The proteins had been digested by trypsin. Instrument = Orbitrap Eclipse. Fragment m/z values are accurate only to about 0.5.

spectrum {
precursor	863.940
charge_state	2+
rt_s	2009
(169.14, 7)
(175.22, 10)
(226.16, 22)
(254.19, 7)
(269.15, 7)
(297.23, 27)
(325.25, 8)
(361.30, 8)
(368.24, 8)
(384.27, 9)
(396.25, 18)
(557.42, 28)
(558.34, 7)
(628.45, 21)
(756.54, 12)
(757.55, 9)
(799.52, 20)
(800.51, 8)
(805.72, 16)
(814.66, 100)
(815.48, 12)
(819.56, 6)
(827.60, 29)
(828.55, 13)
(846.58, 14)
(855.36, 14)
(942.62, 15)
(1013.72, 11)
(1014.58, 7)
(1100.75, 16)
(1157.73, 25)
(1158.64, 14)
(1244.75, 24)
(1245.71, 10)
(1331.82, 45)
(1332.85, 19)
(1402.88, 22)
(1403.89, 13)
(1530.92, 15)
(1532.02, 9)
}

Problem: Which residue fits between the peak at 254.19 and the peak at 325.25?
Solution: It works out to 71.06, which fits alanine (A) (residue mass 71.04).

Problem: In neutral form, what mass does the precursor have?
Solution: The m/z less the proton mass (1.00728), all multiplied by 2, is 1725.865 Da.

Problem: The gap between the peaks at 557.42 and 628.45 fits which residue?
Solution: A difference of 71.03 is observed; it matches alanine (A), residue mass 71.04.

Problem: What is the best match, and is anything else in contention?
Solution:
#1 VPGAASSGSADAQAPVSVR (0.99)

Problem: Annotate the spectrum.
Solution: 814.66 y18++ | 1331.82 y14 | 827.60 y8 | 557.42 y5 | 297.23 a4 | 1157.73 y12 | 1244.75 y13 | 226.16 a3 | 1402.88 y15 | 628.45 y6 | 1332.85 y14 13C | 396.25 b5 | 1100.75 y11 | 805.72 y18-H2O++ | 942.62 y9 | 1530.92 y17 | 855.36 precursor-H2O++ | 1158.64 y12 13C | 828.55 y8 13C | 1403.89 y15 13C | 756.54 y7 | 1013.72 y10 | 175.22 y1 | 1245.71 y13 13C | 1532.02 y17 13C | 325.25 b4 | 361.30 y3 | 1014.58 y10 13C | 254.19 b3 | 169.14 a2 | 558.34 y5 13C